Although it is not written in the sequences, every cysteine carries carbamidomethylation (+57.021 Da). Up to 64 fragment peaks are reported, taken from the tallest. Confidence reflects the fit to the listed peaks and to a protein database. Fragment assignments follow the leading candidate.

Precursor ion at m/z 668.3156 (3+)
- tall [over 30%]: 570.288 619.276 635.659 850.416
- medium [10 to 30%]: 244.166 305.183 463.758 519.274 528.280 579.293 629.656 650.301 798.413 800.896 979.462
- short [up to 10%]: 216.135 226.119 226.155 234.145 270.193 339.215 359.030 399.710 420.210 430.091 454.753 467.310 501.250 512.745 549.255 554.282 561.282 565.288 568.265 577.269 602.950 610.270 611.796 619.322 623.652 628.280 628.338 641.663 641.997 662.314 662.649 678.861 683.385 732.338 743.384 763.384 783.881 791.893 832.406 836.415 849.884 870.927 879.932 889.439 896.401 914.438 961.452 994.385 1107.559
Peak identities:
234.145: y2
305.183: y3
420.210: y4
549.255: y5
650.301: y6
763.384: y7
850.416: y8
979.462: y9
1107.559: y10
554.282: y10^2
611.796: y11^2
783.881: y14^2
270.193: b2
565.288: b4
512.745: b8^2
577.269: b9^2
849.884: b14^2
216.135: y2-H2O
832.406: y8-H2O
961.452: y9-H2O
339.215: b3-H3PO4
467.310: b4-H3PO4
683.385: b6-H3PO4
798.413: b7-H3PO4
399.710: b7-H3PO4^2
463.758: b8-H3PO4^2
528.280: b9-H3PO4^2
568.265: b9-H2O^2
628.338: b11-H3PO4^2
678.861: b12-H3PO4^2
743.384: b13-H3PO4^2
800.896: b14-H3PO4^2
836.415: b15-H3PO4^2
879.932: b16-H3PO4^2
635.659: prec-H3PO4^3
662.314: prec-H2O^3
662.649: prec-NH3^3
Sequence: RLS[Phospho]KSEDKESLTEDASK
Confidence: good, 95%
Also possible: none in contention
Elemental formula: C78H136N23O36P
Monoisotopic mass: 2001.9256 Da
Precursor error: -0.3 ppm
Backbone bonds with an ion: 13 of 16
Precursor neutral mass: 2001.925 Da
Order not fixed by the main ion series: R1-L2, S5-E6, S16-K17

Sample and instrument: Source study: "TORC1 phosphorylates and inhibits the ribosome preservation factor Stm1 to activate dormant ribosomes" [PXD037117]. The study's record names Saccharomyces cerevisiae and Homo sapiens. Run on Orbitrap Fusion Lumos.